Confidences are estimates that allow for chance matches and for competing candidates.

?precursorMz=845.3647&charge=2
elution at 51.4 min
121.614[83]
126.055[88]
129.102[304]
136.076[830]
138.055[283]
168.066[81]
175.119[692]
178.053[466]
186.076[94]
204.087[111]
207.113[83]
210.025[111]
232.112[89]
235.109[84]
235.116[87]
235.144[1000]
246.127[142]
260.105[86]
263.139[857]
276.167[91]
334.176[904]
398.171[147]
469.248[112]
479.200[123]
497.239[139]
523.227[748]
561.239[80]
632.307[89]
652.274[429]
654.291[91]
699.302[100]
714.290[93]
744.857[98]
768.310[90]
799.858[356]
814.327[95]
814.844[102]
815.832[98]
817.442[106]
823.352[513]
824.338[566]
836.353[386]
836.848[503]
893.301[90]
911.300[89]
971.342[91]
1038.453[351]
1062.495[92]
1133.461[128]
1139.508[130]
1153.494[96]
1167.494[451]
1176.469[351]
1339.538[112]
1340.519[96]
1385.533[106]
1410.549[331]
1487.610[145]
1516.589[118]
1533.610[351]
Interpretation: VYAYYNLEESC(+57.02)TR + a sodium ion in place of a proton (+21.982 Da) (site open) [90%]
From protein: Complement C3 (C3, P01024)
Location: 1479-1491
Measured neutral mass: 1688.715 Da
Ion assignments:
| m/z | ion |
|---|---|
| 136.076 | immonium Y |
| 175.119 | y1 |
| 207.113 | int(YA-28) |
| 235.109 | int(YA) |
| 235.144 | a2 |
| 263.139 | b2 |
| 276.167 | y2 |
| 334.176 | b3 |
| 398.171 | int(YAY) |
| 497.239 | b4 |
| 523.227 | y4 |
| 652.274 | y5 |
| 714.290 | y11^2 |
| 836.353 | precursor-18^2 |
| 836.848 | precursor-17^2 |
| 1038.453 | b8 |
| 1139.508 | a9 |
| 1167.494 | b9 |
| 1176.469 | y9-17 |
| 1410.549 | y11-17 |

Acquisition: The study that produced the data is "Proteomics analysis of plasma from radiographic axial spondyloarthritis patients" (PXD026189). The sample was obtained from Homo sapiens. Recorded for this sample: material: depleted plasma; time: baseline; treatment: none (pre-treatment); clinical group: axial spondyloarthritis, non-responder. The proteins were cleaved with trypsin. MS instrument: Q Exactive HF.